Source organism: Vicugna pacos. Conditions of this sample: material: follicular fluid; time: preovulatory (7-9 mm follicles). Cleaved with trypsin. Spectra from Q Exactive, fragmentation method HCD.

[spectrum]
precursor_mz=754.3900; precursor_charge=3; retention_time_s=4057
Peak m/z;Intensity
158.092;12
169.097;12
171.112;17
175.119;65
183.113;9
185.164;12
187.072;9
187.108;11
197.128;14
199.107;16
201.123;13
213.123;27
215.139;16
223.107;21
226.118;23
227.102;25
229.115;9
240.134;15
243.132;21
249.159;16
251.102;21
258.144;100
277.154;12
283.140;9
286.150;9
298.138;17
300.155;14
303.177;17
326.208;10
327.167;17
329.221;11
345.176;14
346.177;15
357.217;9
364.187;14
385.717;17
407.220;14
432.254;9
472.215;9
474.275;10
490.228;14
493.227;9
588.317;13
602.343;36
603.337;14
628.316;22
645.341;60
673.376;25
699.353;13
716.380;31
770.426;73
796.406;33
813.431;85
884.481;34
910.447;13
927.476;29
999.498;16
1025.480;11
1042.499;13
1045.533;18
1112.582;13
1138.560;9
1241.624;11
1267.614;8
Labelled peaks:
m/z 175.12: y(1) +R
m/z 303.18: y(2) +Q
m/z 474.28: y(3) +K(+43.01)
m/z 588.32: y(4) +N
m/z 645.34: y(5) +G
m/z 716.38: y(6) +A
m/z 813.43: y(7) +P
m/z 407.22: y(7)^2
m/z 927.48: y(8) +N
m/z 1042.50: y(9) +D
m/z 699.35: y(12)^2 +LEL
m/z 258.14: b(3) +SGL
m/z 357.22: b(4) +V
m/z 158.09: y(1)-17
m/z 286.15: y(2)-17
m/z 628.32: y(5)-17
m/z 796.41: y(7)-17
m/z 910.45: y(8)-17
m/z 1025.48: y(9)-17
m/z 1138.56: y(10)-17
m/z 240.13: b(3)-18
m/z 169.10: int. PA
m/z 171.11: int. GL
m/z 183.11: int. LS-18
m/z 187.11: int. VS
m/z 201.12: int. LS
m/z 215.14: int. LE-28
m/z 223.11: int. SY-28
m/z 226.12: int. PAG
m/z 243.13: int. LE
m/z 249.16: int. YL-28
m/z 251.10: int. SY
m/z 277.15: int. YL
m/z 283.14: int. NPA
m/z 345.18: int. SGLS
m/z 346.18: int. LSY-18
m/z 364.19: int. LSY
m/z 493.23: int. SYLE
Suggested sequence: SGLVSGLSYLELDNPAGNK(+43.01)QR
Estimated probability: 0.90
Modified residues: carbamylation on K19
Formula: C96H157N29O34
Theoretical neutral mass: 2260.1448 Da
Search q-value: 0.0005
Protein match: Complement component C7 (C7, A0ABM5D1R9)
Residues: 382-402
Organism: Vicugna pacos
Order not shown by the fragments: S1-L3, S5-Y9, L10-L12